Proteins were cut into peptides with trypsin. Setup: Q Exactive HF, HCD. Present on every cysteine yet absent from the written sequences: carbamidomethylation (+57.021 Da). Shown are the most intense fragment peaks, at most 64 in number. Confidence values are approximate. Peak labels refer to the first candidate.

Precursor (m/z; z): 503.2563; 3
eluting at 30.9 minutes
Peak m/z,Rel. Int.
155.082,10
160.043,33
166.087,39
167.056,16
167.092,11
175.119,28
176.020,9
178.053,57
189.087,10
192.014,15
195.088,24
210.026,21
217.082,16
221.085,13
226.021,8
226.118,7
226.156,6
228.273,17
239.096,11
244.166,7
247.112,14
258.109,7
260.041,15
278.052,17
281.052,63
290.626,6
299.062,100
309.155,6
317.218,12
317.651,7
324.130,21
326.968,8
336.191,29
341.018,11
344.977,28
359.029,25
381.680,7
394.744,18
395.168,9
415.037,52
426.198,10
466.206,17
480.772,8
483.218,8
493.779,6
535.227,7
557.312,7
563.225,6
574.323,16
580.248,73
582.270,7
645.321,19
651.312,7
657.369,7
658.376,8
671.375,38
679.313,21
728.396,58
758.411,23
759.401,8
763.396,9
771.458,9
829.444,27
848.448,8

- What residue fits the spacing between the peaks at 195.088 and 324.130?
  The gap equals 129.042 and corresponds to glutamate (E), which has a residue mass of 129.043.

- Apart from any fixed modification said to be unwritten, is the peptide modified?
  No, there is none to report.

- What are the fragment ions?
  317.218: y3, 574.323: y6, 671.375: y7, 336.191: y7++, 728.396: y8, 829.444: y9, 195.088: b2, 324.130: b3, 395.168: b4, 466.206: b5, 580.248: b6, 290.626: b6++, 679.313: b7, 563.225: b6-NH3, 381.680: b8-H2O++, 167.092: a2, 226.118: internal GPA, 258.109: internal AGE, 426.198: internal PAGEA

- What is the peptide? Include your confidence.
  GHEAANVTGPAGEAVK - 99%

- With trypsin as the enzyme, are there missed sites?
  No.

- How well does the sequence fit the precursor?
  Calculated m/z: 503.2548; error: +2.9 ppm.

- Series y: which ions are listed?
  y3, y6, y7, y8 and y9.

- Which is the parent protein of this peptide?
  Nuclease-sensitive element-binding protein 1 (LOC112451718, A0A6J1PCX0, Temnothorax curvispinosus), residues 66 to 81.